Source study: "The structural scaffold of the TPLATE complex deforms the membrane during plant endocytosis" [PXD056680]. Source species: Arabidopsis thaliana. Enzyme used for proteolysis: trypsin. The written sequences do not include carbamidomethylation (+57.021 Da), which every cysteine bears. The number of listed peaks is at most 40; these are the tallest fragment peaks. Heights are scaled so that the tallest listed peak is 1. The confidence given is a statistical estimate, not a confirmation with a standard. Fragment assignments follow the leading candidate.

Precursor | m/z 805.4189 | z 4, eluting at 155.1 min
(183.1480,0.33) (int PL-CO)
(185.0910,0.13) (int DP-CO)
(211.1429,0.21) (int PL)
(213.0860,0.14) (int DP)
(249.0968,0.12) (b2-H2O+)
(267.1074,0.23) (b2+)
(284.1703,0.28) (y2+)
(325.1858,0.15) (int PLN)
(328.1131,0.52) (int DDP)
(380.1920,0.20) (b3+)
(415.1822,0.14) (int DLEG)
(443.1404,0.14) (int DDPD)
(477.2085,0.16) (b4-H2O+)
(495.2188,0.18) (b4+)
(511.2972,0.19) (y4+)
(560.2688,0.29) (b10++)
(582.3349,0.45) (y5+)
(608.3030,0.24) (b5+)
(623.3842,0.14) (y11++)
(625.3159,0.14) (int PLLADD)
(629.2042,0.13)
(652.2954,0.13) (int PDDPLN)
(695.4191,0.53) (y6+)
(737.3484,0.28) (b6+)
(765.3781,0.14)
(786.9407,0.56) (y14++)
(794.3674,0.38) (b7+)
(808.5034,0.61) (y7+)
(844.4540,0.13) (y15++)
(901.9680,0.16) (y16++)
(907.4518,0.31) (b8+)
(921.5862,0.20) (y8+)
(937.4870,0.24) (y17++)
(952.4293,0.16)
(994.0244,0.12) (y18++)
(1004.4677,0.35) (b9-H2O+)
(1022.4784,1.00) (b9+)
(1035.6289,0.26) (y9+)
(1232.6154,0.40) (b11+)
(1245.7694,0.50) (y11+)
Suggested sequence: EHIDLEGLDPLLADDPDDPLNIIIANIHK
Estimated probability: 99%
PTMs: none; Molecular formula: C143H228N36O48; Calculated monoisotopic mass: 3217.6507 Da; Explained intensity: 96%; Backbone bonds with an ion: 22 of 28; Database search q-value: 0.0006; Peptide ends: one end was not made by the enzyme; Order not fixed by the main ion series: E1-H2, P16-D18, P19-L20, N26-I27, H28-K29